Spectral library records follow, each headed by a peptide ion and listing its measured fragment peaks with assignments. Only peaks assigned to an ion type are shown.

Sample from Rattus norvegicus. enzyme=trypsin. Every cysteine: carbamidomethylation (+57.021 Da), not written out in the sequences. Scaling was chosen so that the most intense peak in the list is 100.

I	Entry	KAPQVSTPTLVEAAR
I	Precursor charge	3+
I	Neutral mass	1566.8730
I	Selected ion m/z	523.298
| ProductMz | Abund [%] | Ion |
| --- | --- | --- |
| 101.071 | 15 | Imm-Q |
| 102.055 | 12 | Imm-E |
| 112.087 | 7 | Imm-R-NH3 |
| 115.087 | 22 | internal AA-CO |
| 141.102 | 4 | internal AP-CO |
| 143.081 | 6 | internal AA |
| 158.092 | 24 | y1-NH3 |
| 169.097 | 9 | internal AP |
| 171.112 | 25 | internal TP-CO |
| 173.092 | 6 | internal EA-CO |
| 175.119 | 66 | y1 |
| 181.097 | 23 | internal TP-H2O |
| 182.128 | 5 | b2-H2O |
| 183.112 | 7 | b2-NH3 |
| 185.164 | 17 | internal LV-CO |
| 187.143 | 5 | internal TL-CO |
| 197.128 | 4 | internal TL-H2O |
| 198.123 | 10 | internal PQ-CO |
| 199.107 | 21 | internal TP |
| 200.139 | 12 | b2 |
| 201.087 | 4 | internal EA |
| 201.123 | 14 | internal VE-CO |
| 213.159 | 10 | internal LV |
| 215.139 | 9 | internal TL |
| 226.118 | 81 | internal PQ |
| 228.134 | 5 | internal QV |
| 229.117 | 13 | internal VE |
| 229.129 | 21 | y2-NH3 |
| 246.156 | 12 | y2 |
| 294.181 | 10 | internal PTL-H2O |
| 297.155 | 7 | internal APQ |
| 297.173 | 8 | b6-H2O(2+) |
| 297.191 | 5 | b3 |
| 300.154 | 5 | internal TPT |
| 300.169 | 8 | y3-NH3 |
| 312.191 | 5 | internal PTL |
| 317.192 | 54 | y3 |
| 325.186 | 39 | internal PQV |
| 396.224 | 9 | b8-H2O(2+) |
| 408.224 | 5 | b4-NH3 |
| 412.218 | 9 | internal PQVS |
| 425.250 | 14 | b4 |
| 428.224 | 9 | y4-H2O |
| 428.746 | 5 | y8(2+) |
| 446.235 | 94 | y4 |
| 513.266 | 9 | internal PQVST |
| 528.276 | 4 | y5-NH3 |
| 545.303 | 100 | y5 |
| 593.341 | 7 | b6-H2O |
| 611.348 | 5 | b6 |
| 658.386 | 44 | y6 |
| 684.401 | 5 | a7 |
| 694.388 | 11 | b7-H2O |
| 695.375 | 4 | b7-NH3 |
| 712.397 | 16 | b7 |
| 759.433 | 32 | y7 |
| 838.475 | 13 | y8-H2O |
| 856.486 | 28 | y8 |
| 892.486 | 16 | b9-H2O |
| 910.498 | 10 | b9 |
| 1023.580 | 5 | b10 |
//
Reliability: 99%

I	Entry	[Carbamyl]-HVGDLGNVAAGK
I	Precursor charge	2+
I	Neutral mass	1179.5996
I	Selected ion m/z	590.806
| ProductMz | Abund [%] | Ion |
| --- | --- | --- |
| 101.107 | 2 | Imm-K |
| 110.071 | 100 | Imm-H |
| 129.066 | 4 | internal AG |
| 129.102 | 33 | y1-H2O |
| 130.086 | 13 | y1-NH3 |
| 147.112 | 21 | y1 |
| 153.077 | 56 | a1 |
| 171.112 | 3 | internal LG |
| 172.071 | 5 | internal GN |
| 181.071 | 72 | b1 |
| 186.123 | 13 | y2-H2O |
| 187.107 | 4 | y2-NH3 |
| 201.123 | 3 | internal DL-CO |
| 204.134 | 40 | y2 |
| 214.118 | 2 | internal NV |
| 229.118 | 2 | internal DL |
| 252.145 | 3 | a2 |
| 271.139 | 4 | internal GNV |
| 272.124 | 6 | internal VGD |
| 275.171 | 30 | y3 |
| 280.140 | 11 | b2 |
| 285.155 | 5 | internal LGN |
| 342.176 | 3 | internal GNVA |
| 343.161 | 4 | internal GDLG |
| 346.207 | 24 | y4 |
| 356.191 | 2 | internal NVAA |
| 384.223 | 3 | internal LGNV |
| 445.276 | 8 | y5 |
| 452.188 | 2 | b4 |
| 559.318 | 3 | y6 |
| 582.288 | 4 | parent-NH3(2+) |
| 616.338 | 10 | y7 |
| 719.308 | 13 | b7-NH3 |
| 729.423 | 10 | y8 |
| 736.333 | 6 | b7 |
| 818.372 | 6 | b8-NH3 |
| 844.447 | 3 | y9 |
| 901.470 | 20 | y10 |
| 1000.541 | 5 | y11 |
//
Reliability: 90%

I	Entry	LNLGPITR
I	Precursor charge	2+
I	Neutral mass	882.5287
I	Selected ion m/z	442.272
| ProductMz | Abund [%] | Ion |
| --- | --- | --- |
| 112.087 | 6 | Imm-R-NH3 |
| 127.086 | 7 | internal GP-CO |
| 155.081 | 13 | internal GP |
| 158.092 | 6 | y1-NH3 |
| 171.112 | 3 | internal LG |
| 175.118 | 37 | y1 |
| 183.149 | 20 | internal PI-CO |
| 200.139 | 36 | a2 |
| 211.107 | 37 | b2-NH3 |
| 211.144 | 7 | internal PI |
| 215.138 | 6 | internal IT |
| 228.134 | 87 | b2 |
| 243.655 | 14 | y4(2+) |
| 259.139 | 15 | y2-NH3 |
| 268.165 | 9 | internal LGP |
| 276.166 | 13 | y2 |
| 324.190 | 7 | b3-NH3 |
| 341.216 | 4 | b3 |
| 389.249 | 8 | y3 |
| 469.275 | 9 | y4-NH3 |
| 486.302 | 64 | y4 |
| 526.297 | 11 | y5-NH3 |
| 543.323 | 100 | y5 |
| 656.407 | 69 | y6 |
| 753.423 | 15 | y7-NH3 |
| 770.449 | 27 | y7 |
//
Reliability: 99%